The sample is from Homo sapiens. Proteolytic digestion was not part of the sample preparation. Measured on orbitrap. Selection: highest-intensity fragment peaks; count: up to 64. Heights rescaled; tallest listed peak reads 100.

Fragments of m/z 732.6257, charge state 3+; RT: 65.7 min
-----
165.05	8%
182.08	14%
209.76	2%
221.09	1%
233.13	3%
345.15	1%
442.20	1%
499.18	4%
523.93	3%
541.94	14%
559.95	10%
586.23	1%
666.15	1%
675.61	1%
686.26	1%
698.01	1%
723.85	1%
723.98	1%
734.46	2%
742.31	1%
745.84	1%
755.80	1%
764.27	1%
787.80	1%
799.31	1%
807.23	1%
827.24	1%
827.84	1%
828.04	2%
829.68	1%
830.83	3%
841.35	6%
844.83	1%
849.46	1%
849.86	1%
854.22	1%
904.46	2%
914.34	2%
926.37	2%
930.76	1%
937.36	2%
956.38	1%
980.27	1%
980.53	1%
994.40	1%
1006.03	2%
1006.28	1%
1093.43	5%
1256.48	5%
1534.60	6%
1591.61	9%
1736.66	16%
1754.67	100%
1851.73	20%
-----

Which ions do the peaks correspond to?
y1 +Y 182.08, y2 +Y 345.15, y3 +P 442.20, y5 +ED 686.26, b2 +YG 221.09, b4 +YD 499.18, b6 +YH 799.31, b7 +D 914.34, b12^2 755.80, b14 +ED 1754.67, b15 +P 1851.73, b15^2 926.37, b14-H2O 1736.66

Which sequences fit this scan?
YGYDYHDYRGGYEDPYY 99%

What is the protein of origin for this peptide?
Heterogeneous nuclear ribonucleoprotein R (HNRNPR, O43390), residues 475 to 491.

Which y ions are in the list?
y1, y2, y3 and y5.